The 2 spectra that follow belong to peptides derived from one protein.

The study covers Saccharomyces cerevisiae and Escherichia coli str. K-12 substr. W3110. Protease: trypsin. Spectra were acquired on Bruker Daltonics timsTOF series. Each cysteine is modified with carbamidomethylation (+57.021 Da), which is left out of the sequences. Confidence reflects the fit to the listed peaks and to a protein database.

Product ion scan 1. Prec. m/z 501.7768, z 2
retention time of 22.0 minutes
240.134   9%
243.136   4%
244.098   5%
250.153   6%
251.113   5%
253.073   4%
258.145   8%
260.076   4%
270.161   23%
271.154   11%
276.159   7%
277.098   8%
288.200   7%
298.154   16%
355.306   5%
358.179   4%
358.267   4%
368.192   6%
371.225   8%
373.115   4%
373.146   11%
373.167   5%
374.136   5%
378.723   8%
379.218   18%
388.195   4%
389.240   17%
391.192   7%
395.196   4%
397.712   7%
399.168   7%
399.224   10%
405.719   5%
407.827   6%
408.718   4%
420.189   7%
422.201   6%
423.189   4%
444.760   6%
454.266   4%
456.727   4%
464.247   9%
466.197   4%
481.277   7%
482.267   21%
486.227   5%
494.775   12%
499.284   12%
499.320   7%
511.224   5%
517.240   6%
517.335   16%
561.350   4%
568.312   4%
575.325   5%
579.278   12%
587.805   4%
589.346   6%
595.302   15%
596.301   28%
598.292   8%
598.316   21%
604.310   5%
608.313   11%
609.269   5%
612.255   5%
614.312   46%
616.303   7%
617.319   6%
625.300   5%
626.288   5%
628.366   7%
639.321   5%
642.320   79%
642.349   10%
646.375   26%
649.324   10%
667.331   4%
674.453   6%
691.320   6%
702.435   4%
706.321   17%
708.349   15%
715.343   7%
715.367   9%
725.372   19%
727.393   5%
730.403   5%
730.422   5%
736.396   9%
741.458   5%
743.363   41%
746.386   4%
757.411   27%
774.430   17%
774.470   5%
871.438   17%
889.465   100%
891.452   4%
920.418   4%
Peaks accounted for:
y2-H2O 258.145
y2 276.159
y3-H2O 371.225
y6-H2O^2+ 378.723
y3 389.240
b4 486.227
int. QEKL 499.284
y4-H2O 499.320
y4 517.335
b5-H2O 596.301
b5 614.312
y5-H2O 628.366
y5 646.375
b6 727.393
y6-NH3 757.411
y6 774.430
y7-H2O 871.438
y7 889.465
Leading candidate: IDQEKLEK
Probability correct: 0.99
Could also be: none close

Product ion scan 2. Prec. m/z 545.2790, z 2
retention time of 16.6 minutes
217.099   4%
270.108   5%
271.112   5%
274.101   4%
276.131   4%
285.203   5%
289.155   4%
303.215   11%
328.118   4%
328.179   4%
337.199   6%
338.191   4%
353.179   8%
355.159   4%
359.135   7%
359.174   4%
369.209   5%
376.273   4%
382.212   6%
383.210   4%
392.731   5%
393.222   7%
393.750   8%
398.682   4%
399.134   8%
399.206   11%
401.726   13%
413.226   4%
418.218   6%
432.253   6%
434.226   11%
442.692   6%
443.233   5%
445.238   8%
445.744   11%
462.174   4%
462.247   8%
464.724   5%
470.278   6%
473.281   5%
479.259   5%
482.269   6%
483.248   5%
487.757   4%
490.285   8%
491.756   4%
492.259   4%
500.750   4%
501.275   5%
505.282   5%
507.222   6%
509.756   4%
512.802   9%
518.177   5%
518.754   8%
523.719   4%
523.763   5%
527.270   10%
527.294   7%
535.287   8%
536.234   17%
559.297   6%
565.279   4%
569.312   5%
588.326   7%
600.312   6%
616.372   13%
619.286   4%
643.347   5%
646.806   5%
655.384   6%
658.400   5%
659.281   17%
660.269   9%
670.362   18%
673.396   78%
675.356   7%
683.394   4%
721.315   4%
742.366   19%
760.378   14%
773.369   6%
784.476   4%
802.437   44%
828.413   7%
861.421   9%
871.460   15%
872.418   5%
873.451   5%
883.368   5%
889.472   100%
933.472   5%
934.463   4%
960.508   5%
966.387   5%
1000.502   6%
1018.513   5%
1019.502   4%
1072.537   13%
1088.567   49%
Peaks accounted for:
b3-H2O 270.108
int. SEG 274.101
y2-H2O 285.203
y2 303.215
y6^2+ 337.199
y7^2+ 401.726
y3 432.253
y8^2+ 445.238
y9-H2O^2+ 500.750
y9^2+ 509.756
y5 616.372
y6-H2O 655.384
y6 673.396
y7 802.437
y8-H2O 871.460
y8 889.472
y9-H2O 1000.502
y9 1018.513
Leading candidate: AESEGAIERK
Probability correct: 0.99
Could also be: none close

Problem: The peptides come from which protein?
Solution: Transaldolase B (talB, P0A871, Escherichia coli).

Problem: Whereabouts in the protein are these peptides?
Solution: AESEGAIERK (253-262), IDQEKLEK (304-311).

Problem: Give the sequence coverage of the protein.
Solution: 18 out of 317 residues (6%).